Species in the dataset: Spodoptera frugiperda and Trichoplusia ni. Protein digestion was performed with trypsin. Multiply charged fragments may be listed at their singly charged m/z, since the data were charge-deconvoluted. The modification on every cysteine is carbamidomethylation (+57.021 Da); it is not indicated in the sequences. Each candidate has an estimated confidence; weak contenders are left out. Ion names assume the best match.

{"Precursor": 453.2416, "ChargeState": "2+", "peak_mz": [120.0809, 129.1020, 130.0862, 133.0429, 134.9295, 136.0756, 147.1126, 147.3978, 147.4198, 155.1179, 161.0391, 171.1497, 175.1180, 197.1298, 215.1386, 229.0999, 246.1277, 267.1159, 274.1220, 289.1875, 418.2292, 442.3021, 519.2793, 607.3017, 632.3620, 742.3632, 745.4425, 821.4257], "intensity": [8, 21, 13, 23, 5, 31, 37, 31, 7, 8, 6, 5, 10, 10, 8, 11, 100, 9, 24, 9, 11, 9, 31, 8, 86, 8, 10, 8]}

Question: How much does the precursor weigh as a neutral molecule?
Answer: A neutral mass of 904.469 Da follows from (m/z − 1.00728) × 2.

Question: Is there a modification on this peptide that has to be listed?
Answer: No, none.

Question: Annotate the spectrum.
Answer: 147.1126 [y1 +K], 289.1875 [y3 +AA], 418.2292 [y4 +E], 519.2793 [y5 +T], 632.3620 [y6 +L], 745.4425 [y7 +L], 274.1220 [b2 +CL], 129.1020 [y1-H2O], 130.0862 [y1-NH3], 133.0429 [a1], 246.1277 [a2], 197.1298 [int. LT-H2O], 215.1386 [int. LT]

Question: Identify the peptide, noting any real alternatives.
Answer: CLLTEAAK
Probability correct: 99%

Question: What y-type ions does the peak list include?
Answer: y1, y3, y4, y5, y6 and y7.

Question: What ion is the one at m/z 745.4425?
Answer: Identity of m/z 745.4425: y7 - the last 7 residues (LLTEAAK), charge 1+.

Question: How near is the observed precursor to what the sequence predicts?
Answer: The error is -0.2 ppm relative to the theoretical m/z of 453.2417.

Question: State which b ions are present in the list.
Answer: b2.